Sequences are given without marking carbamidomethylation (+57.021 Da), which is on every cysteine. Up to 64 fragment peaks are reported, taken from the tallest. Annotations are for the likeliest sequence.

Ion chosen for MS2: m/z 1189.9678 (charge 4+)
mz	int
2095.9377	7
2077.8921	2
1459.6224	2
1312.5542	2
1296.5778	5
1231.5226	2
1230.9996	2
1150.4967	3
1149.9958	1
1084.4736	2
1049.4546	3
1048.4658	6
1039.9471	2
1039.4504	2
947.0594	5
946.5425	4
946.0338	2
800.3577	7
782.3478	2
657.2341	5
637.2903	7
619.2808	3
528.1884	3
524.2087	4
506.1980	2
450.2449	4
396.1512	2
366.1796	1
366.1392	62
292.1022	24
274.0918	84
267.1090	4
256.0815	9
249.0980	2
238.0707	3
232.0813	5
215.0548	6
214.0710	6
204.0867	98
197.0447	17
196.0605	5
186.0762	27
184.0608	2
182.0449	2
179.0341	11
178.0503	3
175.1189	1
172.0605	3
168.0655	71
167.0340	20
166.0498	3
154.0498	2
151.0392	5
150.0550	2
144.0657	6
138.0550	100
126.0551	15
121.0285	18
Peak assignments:
mz,ion
175.1189,y1
450.2449,y3
267.1090,b2
396.1512,b3
524.2087,b5
637.2903,b6
800.3577,b7
249.0980,b2-H2O
506.1980,b5-H2O
619.2808,b6-H2O
782.3478,b7-H2O
138.0550,HexNAc fragment oxonium
144.0657,HexNAc fragment oxonium
168.0655,HexNAc-2H2O oxonium
186.0762,HexNAc-H2O oxonium
204.0867,HexNAc oxonium
366.1392,HexHexNAc oxonium
528.1884,Hex2HexNAc oxonium
1048.4658,Y1^2
1149.9958,Y2^2
2095.9377,Y1
Top candidate: EHEGAIYPDNTTDFQR with an N-glycan of about 2864 Da, composition not settled (90%)
Measured neutral mass: 4755.842 Da

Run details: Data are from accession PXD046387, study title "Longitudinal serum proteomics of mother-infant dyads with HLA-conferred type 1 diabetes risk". Sampled organism(s): Homo sapiens. The sample: material: serum; clinical group: HLA-conferred type 1 diabetes risk. The digesting enzyme was trypsin. The peptide ions were fragmented by HCD; the mass spectrometer was Q Exactive HF.